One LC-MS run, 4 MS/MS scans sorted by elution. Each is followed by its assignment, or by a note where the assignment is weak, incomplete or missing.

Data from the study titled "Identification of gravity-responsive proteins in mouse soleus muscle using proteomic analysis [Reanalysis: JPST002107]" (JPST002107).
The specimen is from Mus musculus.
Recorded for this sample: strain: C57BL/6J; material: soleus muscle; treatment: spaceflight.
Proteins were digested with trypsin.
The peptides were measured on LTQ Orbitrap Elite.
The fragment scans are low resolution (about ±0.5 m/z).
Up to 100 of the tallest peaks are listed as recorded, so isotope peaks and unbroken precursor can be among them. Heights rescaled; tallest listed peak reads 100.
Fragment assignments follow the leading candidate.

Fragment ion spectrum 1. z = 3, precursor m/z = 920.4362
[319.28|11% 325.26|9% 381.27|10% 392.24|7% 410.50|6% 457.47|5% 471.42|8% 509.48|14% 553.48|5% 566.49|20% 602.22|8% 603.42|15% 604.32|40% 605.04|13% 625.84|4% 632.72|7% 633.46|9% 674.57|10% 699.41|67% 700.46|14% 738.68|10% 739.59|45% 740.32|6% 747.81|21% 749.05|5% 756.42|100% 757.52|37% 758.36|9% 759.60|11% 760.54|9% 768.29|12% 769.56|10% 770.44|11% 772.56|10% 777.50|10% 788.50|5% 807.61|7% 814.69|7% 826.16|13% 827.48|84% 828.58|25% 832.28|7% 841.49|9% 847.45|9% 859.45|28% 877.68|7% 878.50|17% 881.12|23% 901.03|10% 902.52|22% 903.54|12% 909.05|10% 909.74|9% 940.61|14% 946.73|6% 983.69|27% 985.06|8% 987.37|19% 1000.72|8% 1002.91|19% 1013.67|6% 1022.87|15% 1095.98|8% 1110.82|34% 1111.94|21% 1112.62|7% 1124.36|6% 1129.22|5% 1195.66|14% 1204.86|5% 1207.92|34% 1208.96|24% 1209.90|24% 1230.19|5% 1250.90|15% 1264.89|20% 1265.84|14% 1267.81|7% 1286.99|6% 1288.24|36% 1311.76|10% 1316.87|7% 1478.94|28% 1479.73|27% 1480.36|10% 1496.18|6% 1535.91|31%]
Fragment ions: 319.28 y3, 602.22 y6, 604.32 y13^2+, 699.41 y7, 700.46 y7 isotope, 756.42 y8, 757.52 y8 isotope, 770.44 b9-NH3, 827.48 y9, 828.58 y9 isotope, 832.28 y18^2+, 909.05 y20^2+, 940.61 y10, 987.37 y21^2+, 1000.72 b11, 1002.91 b22^2+, 1110.82 y12, 1111.94 y12 isotope, 1195.66 y26^2+, 1207.92 y13, 1208.96 y13 isotope, 1230.19 y27-H2O^2+, 1264.89 y14 or b28^2+, 1267.81 b14
Putative IDs:
1. QGPSGSSGERGPP[Oxidation]GPMGPP[Oxidation]GLAGPPGESGR, probability 55%
2. QGPSGSSGERGPPGPM[Oxidation]GPP[Oxidation]GLAGPPGESGR, probability 10%

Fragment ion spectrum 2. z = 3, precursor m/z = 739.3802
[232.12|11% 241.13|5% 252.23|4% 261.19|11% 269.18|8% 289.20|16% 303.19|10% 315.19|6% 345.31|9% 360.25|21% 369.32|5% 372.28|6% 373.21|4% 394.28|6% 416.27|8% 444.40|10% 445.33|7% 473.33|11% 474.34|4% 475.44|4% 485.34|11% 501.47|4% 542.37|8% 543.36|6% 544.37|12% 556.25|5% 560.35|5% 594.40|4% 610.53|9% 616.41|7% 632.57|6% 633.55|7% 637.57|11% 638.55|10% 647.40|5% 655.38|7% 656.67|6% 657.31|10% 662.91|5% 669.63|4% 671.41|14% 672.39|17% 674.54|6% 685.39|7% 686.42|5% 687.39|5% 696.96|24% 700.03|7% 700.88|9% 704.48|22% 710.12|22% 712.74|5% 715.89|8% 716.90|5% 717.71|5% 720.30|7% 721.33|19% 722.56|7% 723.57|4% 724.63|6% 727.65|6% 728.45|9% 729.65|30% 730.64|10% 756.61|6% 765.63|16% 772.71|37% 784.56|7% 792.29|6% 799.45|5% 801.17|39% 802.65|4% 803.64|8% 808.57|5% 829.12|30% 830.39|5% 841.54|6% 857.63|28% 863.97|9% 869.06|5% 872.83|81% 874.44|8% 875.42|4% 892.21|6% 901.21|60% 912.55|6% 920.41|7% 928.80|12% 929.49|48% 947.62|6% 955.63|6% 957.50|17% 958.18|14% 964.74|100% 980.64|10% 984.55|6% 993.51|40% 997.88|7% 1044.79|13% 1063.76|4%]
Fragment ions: 232.12 b2, 303.19 b3, 416.27 b4, 444.40 y4, 610.53 b11^2+, 616.41 b6, 657.31 y11^2+, 671.41 y6, 700.88 y12^2+, 715.89 y19^3+, 765.63 y13^2+, 801.17 y14^2+, 857.63 y15^2+, 901.21 y16^2+, 957.50 y17^2+, 980.64 y9-NH3, 993.51 y18^2+
Putative IDs:
1. AC[Carbamidomethyl]ALSIAESC[Carbamidomethyl]RPGD[Carbamidomethyl]KVPSIK, probability 40%
2. AC[Carbamidomethyl]ALSIAESC[Carbamidomethyl]RPGDK[Carbamidomethyl]VPSIK, probability 25%

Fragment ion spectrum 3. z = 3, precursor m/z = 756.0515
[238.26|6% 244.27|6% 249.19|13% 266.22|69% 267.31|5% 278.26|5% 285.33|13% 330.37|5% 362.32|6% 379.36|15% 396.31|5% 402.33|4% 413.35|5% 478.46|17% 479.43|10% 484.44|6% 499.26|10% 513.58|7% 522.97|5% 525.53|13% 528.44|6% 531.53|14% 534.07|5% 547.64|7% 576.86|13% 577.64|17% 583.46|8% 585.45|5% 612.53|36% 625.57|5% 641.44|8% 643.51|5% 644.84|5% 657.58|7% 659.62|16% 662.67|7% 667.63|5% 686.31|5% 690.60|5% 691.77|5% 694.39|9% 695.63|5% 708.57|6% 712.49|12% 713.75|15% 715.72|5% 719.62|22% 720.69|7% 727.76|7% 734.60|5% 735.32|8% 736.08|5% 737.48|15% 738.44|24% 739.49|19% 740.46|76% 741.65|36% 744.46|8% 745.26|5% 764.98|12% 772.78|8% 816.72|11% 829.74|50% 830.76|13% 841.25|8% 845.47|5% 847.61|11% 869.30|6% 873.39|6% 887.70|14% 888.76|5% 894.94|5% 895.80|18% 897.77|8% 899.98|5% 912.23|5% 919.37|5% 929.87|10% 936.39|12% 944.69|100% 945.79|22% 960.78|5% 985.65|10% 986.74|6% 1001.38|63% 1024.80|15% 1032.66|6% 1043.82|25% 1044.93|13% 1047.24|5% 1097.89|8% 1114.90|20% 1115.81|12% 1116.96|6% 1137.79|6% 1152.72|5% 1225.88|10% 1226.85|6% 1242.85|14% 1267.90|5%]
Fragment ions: 238.26 a2, 266.22 b2, 285.33 y2-H2O, 379.36 b3, 402.33 y3, 478.46 b4, 499.26 b13^3+, 531.53 y4, 576.86 b9^2+, 612.53 b10^2+, 625.57 b5, 659.62 y5, 690.60 y12^2+, 713.75 y18^3+, 719.62 b12^2+, 740.46 b6, 741.65 b6 isotope, 772.78 y6, 829.74 y7, 830.76 y7 isotope, 887.70 b7, 888.76 b7 isotope, 944.69 y8, 945.79 y8 isotope, 1001.38 y17^2+, 1024.80 b8, 1043.82 y9, 1044.93 y9 isotope, 1114.90 y10, 1115.81 y10 isotope, 1152.72 b9, 1225.88 y11-NH3, 1226.85 y11-NH3 isotope, 1242.85 y11
Putative IDs:
1. [Carbamidomethyl]-AHLVFDFHQAVDGLQEVQR, probability 40%
2. AH[Carbamidomethyl]LVFDFHQAVDGLQEVQR, probability 35%

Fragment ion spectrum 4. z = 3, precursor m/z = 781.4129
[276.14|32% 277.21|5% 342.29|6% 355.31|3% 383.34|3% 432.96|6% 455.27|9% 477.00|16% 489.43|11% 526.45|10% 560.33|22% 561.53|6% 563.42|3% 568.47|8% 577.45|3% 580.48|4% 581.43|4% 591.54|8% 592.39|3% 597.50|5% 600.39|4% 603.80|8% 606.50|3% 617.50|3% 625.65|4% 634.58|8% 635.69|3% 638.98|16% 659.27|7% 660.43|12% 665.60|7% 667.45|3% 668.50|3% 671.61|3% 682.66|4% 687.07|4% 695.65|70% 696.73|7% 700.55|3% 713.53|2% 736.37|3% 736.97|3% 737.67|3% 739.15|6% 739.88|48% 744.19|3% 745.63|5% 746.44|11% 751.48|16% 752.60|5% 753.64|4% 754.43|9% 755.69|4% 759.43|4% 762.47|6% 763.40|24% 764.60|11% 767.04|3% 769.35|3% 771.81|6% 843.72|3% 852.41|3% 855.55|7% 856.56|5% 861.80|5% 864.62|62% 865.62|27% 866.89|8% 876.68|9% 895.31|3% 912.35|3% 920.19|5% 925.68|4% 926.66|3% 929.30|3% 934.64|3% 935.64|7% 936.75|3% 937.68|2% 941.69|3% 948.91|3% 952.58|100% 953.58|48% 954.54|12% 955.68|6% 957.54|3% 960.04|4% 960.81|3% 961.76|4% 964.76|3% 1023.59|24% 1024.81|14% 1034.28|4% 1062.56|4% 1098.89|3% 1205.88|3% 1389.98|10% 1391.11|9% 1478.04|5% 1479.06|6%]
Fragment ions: 276.14 y2, 477.00 y8^2+, 489.43 b5-H2O, 603.80 b11^2+, 695.65 b13^2+, 751.48 b7, 752.60 b7 isotope, 754.43 y6, 855.55 y7, 856.56 y7 isotope, 864.62 b8, 865.62 b8 isotope, 952.58 y8, 953.58 y8 isotope, 961.76 b9, 1023.59 y9
Putative IDs:
1. GRPVPMLIPDELAPTYSLDTR isolated at M+1, probability 65%